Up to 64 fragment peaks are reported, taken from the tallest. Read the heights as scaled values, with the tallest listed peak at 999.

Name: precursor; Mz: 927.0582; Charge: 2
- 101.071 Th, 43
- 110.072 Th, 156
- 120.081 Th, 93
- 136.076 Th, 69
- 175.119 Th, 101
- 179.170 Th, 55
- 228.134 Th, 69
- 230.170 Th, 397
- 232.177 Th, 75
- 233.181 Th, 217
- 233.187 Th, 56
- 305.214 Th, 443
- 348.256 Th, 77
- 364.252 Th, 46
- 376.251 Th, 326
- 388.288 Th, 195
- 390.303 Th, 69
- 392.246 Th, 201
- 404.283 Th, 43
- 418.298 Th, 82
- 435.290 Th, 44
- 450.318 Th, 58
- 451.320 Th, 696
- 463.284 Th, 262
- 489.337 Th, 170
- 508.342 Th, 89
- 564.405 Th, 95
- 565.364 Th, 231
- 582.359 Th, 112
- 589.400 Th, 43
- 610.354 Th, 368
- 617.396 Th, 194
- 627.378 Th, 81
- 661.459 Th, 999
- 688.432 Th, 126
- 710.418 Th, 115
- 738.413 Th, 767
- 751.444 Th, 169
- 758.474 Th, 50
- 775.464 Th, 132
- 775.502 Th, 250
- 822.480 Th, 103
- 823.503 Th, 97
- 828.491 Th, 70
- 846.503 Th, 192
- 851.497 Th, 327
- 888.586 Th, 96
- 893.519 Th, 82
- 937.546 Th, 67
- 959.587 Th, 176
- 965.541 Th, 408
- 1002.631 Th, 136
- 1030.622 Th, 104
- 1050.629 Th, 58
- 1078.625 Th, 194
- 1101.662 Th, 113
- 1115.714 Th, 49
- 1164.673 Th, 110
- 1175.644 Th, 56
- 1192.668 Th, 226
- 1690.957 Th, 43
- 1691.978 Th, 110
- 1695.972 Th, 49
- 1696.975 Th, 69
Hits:
  [+304.2071]-SAFQINLNPLK[+304.2071] [probable]
PTMs: a TMTpro tag on the N-terminus and a TMTpro tag on K11
Formula: C73[13C]14H143N17[15N]4O22
Precursor mass error: -2.7 ppm
Share of listed intensity explained: 60%
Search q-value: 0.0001
From protein: Synaptophysin-like protein 1 (Sypl1, O09117)
Precursor neutral mass: 1852.102 Da
Order not fixed by the main ion series: none
Fragment ions:
- 101.071 Th, 43 (imm Q)
- 110.072 Th, 156 (n/a)
- 120.081 Th, 93 (imm F)
- 136.076 Th, 69 (n/a)
- 175.119 Th, 101 (n/a)
- 179.170 Th, 55 (n/a)
- 228.134 Th, 69 (internal IN)
- 230.170 Th, 397 (n/a)
- 232.177 Th, 75 (n/a)
- 233.181 Th, 217 (n/a)
- 233.187 Th, 56 (n/a)
- 305.214 Th, 443 (whole tag)
- 348.256 Th, 77 (n/a)
- 364.252 Th, 46 (a(1))
- 376.251 Th, 326 (n/a)
- 388.288 Th, 195 (n/a)
- 390.303 Th, 69 (n/a)
- 392.246 Th, 201 (b(1))
- 404.283 Th, 43 (n/a)
- 418.298 Th, 82 (n/a)
- 435.290 Th, 44 (a(2))
- 450.318 Th, 58 (n/a)
- 451.320 Th, 696 (y(1))
- 463.284 Th, 262 (b(2))
- 489.337 Th, 170 (n/a)
- 508.342 Th, 89 (n/a)
- 564.405 Th, 95 (y(2))
- 565.364 Th, 231 (n/a)
- 582.359 Th, 112 (a(3))
- 589.400 Th, 43 (n/a)
- 610.354 Th, 368 (b(3))
- 617.396 Th, 194 (n/a)
- 627.378 Th, 81 (n/a)
- 661.459 Th, 999 (y(3))
- 688.432 Th, 126 (n/a)
- 710.418 Th, 115 (a(4))
- 738.413 Th, 767 (b(4))
- 751.444 Th, 169 (n/a)
- 758.474 Th, 50 (y(4)-NH3)
- 775.464 Th, 132 (n/a)
- 775.502 Th, 250 (y(4))
- 822.480 Th, 103 (n/a)
- 823.503 Th, 97 (a(5))
- 828.491 Th, 70 (n/a)
- 846.503 Th, 192 (n/a)
- 851.497 Th, 327 (b(5))
- 888.586 Th, 96 (y(5))
- 893.519 Th, 82 (n/a)
- 937.546 Th, 67 (a(6))
- 959.587 Th, 176 (n/a)
- 965.541 Th, 408 (b(6))
- 1002.631 Th, 136 (y(6))
- 1030.622 Th, 104 (n/a)
- 1050.629 Th, 58 (a(7))
- 1078.625 Th, 194 (b(7))
- 1101.662 Th, 113 (n/a)
- 1115.714 Th, 49 (y(7))
- 1164.673 Th, 110 (a(8))
- 1175.644 Th, 56 (b(8)-NH3)
- 1192.668 Th, 226 (b(8))
- 1690.957 Th, 43 (n/a)
- 1691.978 Th, 110 (n/a)
- 1695.972 Th, 49 (n/a)
- 1696.975 Th, 69 (n/a)

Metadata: Sample from Mus musculus. Sample details: run type: fraction series; material: liver; fraction: 15. Digestion of the proteins employed trypsin. Instrument: Orbitrap Exploris 480, HCD.